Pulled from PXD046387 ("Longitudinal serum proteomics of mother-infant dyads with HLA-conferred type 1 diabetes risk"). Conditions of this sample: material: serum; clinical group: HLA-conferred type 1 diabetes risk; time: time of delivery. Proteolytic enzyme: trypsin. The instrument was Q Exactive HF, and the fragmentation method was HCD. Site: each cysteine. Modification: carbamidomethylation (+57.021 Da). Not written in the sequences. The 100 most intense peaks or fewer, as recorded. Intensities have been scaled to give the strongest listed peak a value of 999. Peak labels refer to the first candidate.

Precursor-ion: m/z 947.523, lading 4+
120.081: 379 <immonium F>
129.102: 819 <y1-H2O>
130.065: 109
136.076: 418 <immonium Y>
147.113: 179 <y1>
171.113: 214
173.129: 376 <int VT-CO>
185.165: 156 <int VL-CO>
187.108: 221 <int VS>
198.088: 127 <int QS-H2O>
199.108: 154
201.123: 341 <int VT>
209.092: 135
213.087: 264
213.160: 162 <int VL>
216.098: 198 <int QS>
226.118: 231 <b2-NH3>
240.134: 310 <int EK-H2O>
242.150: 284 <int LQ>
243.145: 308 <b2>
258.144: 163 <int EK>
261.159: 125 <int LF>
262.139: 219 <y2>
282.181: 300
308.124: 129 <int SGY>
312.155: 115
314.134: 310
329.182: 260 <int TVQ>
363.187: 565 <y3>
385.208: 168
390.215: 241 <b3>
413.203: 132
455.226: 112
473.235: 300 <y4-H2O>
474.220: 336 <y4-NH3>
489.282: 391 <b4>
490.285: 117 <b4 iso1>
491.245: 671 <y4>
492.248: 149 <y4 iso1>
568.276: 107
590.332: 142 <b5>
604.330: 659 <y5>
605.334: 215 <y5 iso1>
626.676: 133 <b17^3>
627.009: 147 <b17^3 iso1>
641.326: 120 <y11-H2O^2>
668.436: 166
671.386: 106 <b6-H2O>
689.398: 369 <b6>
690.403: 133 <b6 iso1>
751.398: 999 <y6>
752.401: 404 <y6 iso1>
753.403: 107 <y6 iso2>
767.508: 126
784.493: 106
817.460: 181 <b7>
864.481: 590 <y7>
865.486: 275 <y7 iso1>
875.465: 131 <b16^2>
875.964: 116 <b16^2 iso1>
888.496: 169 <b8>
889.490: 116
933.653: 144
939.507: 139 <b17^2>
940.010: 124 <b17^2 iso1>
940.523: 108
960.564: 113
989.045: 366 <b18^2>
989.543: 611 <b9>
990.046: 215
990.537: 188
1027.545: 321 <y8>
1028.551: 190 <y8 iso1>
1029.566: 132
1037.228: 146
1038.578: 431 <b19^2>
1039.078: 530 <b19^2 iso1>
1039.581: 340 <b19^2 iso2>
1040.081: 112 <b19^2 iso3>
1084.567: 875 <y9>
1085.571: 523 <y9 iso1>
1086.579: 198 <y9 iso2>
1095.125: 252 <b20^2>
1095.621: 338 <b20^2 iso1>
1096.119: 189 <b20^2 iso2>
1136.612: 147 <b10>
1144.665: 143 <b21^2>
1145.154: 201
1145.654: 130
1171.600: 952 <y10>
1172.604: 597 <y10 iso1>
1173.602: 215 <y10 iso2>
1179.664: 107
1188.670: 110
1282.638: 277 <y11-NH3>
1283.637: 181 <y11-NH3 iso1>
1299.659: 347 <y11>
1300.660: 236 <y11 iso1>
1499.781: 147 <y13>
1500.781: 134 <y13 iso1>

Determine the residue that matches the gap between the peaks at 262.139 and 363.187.
A gap of 101.048 fits threonine (T), residue mass 101.048.

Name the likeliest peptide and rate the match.
NKFVTVQATFGTQVVEKVVLVSLQSGYLFIQTDK 99%

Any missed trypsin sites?
Yes: after K2 and K17 (2 in all).

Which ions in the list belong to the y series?
y1, y2, y3, y4, y5, y6, y7, y8, y9, y10, y11 and y13.

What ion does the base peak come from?
m/z 751.398 is identified as y6, representing the last 6 residues (FIQTDK), charge 1+.

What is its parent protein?
Complement C3 (C3, P01024), residues 103 to 136.